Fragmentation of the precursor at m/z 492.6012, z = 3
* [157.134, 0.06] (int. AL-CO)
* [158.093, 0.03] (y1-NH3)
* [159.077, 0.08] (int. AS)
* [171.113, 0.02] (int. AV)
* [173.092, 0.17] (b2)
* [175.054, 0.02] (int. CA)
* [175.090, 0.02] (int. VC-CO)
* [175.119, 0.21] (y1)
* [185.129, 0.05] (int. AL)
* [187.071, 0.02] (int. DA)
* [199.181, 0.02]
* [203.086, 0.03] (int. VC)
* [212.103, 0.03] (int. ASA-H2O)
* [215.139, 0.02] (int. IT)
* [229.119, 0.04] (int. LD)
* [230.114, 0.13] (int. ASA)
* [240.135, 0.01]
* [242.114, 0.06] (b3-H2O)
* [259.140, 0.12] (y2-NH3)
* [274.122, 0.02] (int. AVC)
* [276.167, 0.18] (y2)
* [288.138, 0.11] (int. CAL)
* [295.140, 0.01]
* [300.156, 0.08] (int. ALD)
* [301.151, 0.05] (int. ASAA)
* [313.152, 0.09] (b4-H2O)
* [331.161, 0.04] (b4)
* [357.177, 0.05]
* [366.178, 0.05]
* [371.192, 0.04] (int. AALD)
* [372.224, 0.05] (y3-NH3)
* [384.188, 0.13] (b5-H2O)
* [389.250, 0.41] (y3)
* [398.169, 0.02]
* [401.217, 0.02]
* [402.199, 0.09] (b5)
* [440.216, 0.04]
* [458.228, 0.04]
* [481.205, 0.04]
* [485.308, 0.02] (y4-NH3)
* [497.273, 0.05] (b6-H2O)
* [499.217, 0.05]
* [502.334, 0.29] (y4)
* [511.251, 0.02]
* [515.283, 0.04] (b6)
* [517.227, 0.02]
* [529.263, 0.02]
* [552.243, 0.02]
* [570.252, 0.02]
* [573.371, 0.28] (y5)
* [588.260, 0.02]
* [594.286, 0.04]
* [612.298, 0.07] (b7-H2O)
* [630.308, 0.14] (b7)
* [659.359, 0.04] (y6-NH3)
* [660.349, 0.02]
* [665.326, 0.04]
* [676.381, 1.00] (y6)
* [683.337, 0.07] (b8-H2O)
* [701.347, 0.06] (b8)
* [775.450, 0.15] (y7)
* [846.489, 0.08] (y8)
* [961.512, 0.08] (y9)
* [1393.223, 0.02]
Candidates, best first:
1) TASAALDAVCALITR	99%
Modified residues: none | Formula: C62H110N18O21S | Theoretical neutral mass: 1474.7814 Da | Precursor error: +0.3 ppm | Backbone bonds with an ion: 12 of 14 | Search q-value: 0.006 | Source protein: DNA-binding protein HU (hup, Q5LM20) | Position in protein: 20-34 | Protein's organism: Ruegeria pomeroyi | Observed mass: 1474.782 Da | Order not shown by the fragments: T1-A2, S3-A4

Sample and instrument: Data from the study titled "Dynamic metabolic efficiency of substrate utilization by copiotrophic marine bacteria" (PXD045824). The study's record names Alteromonas macleodii and Ruegeria pomeroyi DSS-3. The sample: strain: DSS-3; material: cells; medium: acetate. The proteins underwent trypsin digestion. The mass spectrometer was Orbitrap Fusion.